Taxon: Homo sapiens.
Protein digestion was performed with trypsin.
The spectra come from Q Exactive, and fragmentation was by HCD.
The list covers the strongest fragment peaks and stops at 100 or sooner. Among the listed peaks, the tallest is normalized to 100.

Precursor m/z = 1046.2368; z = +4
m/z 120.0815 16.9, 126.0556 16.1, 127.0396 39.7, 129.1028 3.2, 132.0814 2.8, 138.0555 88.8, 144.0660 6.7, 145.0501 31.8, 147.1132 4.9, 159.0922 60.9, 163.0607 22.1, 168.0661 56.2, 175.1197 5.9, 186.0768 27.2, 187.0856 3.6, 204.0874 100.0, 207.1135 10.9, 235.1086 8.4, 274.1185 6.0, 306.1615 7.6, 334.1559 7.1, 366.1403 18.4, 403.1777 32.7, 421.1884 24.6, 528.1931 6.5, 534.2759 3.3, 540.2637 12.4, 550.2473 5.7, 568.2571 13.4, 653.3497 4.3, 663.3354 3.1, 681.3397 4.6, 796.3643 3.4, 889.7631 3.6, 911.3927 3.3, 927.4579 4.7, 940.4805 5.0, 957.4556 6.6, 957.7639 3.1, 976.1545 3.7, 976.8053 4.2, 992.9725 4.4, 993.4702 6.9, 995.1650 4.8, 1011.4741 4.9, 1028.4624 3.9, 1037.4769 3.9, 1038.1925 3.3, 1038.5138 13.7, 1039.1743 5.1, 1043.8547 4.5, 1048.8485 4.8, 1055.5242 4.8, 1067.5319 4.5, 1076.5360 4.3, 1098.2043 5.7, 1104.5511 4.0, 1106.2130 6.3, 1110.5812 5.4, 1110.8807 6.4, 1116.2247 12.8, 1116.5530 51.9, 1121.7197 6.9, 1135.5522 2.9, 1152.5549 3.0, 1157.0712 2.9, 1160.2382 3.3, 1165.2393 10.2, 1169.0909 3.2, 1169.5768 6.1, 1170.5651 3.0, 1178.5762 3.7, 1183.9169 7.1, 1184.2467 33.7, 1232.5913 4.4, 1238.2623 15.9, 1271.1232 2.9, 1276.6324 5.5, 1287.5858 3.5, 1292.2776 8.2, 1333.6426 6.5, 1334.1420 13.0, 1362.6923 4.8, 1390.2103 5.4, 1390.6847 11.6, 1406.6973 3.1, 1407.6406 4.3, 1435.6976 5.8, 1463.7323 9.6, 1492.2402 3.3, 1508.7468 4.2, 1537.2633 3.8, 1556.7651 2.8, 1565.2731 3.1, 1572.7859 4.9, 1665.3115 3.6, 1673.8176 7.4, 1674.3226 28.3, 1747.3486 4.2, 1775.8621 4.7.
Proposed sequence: FSWFIDDVEVHTAQTHAPEKQSNSTLR carrying about 1038 Da of N-glycan of unsettled composition
Confidence: very likely, 90%
Precursor neutral mass: 4180.918 Da
Peak assignments: immonium F 120.0815 | oxonium HexNAc fragment 138.0555 | oxonium HexNAc fragment 144.0660 | immonium W 159.0922 | oxonium HexNAc-2H2O 168.0661 | y1 175.1197 | oxonium HexNAc-H2O 186.0768 | oxonium HexNAc 204.0874 | a2 207.1135 | b2 235.1086 | int(SW) 274.1185 | int(WF-CO) 306.1615 | int(WF) 334.1559 | oxonium HexHexNAc 366.1403 | b3-H2O 403.1777 | b3 421.1884 | oxonium Hex2HexNAc 528.1931 | int(SWFI) 534.2759 | a4 540.2637 | b4-H2O 550.2473 | b4 568.2571 | a5 653.3497 | b5-H2O 663.3354 | b5 681.3397 | b6 796.3643 | b7 911.3927 | b16++ 957.4556 | b17++ 992.9725 | b17++ isotope 993.4702 | y19++ 1067.5319 | Y1+++ 1116.2247 | Y2+++ 1183.9169 | Y2+Fuc+++ 1232.5913 | Y1++ 1673.8176 | Y1++ isotope 1674.3226